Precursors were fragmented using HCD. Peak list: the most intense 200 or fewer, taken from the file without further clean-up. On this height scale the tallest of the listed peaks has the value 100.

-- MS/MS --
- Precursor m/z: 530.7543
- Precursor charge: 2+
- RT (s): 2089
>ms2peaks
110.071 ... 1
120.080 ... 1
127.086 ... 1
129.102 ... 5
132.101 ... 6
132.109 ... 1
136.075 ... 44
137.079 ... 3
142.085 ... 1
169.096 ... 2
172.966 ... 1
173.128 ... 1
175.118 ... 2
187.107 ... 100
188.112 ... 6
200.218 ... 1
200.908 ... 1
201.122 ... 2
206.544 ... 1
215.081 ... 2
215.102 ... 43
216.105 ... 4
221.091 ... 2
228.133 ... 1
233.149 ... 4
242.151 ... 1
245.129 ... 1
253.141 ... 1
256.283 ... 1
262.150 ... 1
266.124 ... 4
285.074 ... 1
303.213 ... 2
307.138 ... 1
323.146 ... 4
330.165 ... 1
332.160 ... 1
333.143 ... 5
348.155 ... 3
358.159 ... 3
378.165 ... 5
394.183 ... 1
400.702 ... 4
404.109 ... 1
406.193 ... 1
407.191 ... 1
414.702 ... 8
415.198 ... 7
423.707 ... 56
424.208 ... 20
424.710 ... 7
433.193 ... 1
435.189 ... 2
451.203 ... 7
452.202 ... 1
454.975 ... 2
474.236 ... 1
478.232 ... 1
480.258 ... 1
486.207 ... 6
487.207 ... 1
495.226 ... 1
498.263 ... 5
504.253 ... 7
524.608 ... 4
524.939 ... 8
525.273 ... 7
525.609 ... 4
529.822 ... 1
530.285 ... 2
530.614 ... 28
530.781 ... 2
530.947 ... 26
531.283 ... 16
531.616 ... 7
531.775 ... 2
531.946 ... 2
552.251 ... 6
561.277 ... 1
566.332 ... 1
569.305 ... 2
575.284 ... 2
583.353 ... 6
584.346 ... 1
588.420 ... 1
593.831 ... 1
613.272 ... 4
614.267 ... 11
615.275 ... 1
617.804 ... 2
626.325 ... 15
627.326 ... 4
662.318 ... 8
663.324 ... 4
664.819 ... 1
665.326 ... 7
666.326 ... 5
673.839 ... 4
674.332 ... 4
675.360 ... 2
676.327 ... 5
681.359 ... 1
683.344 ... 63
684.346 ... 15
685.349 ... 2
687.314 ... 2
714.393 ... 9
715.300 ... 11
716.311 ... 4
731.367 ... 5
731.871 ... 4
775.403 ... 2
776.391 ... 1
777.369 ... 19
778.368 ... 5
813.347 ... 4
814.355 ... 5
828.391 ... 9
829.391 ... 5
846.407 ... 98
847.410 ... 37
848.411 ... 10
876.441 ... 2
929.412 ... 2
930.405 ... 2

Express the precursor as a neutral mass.
The value is 1059.494 Da, the product of (m/z − 1.00728) and 2.

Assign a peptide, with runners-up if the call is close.
DVYGGAHQTL
ID confidence: 99%
Alternatives: none in contention

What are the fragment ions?
132.10 y1 +L; 233.15 y2 +T; 498.26 y4 +HQ; 569.31 y5 +A; 626.33 y6 +G; 683.34 y7 +G; 846.41 y8 +Y; 423.71 y8^2+; 215.10 b2 +DV; 378.17 b3 +Y; 435.19 b4 +G; 929.41 b9; 480.26 y4-18; 828.39 y8-18; 414.70 y8-18^2+; 415.20 y8-17^2+; 187.11 a2; 407.19 a4; 221.09 int. YG; 266.12 int. HQ; 323.15 int. GGAH; 394.18 int. GAHQ; 110.07 Imm-H; 136.08 Imm-Y; 137.08 Imm-Y M+1; 188.11 a2 M+1; 216.11 b2 M+1; 424.21 y8^2+ M+1; 424.71 y8^2+ M+2; 627.33 y6 M+1; 684.35 y7 M+1; 685.35 y7 M+2; 829.39 y8-18 M+1; 847.41 y8 M+1; 848.41 y8 M+2

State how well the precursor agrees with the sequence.
theoretical_mz=530.7565; error=-4.2 ppm.

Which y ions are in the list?
y1, y2, y4, y5, y6, y7 and y8.

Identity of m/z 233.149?
The peak at m/z 233.149 is assigned to y2, which represents the last 2 residues (TL), charge 1+.

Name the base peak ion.
You are looking at a2 at m/z 187.107, which corresponds to the first 2 residues (DV), charge 1+, minus CO.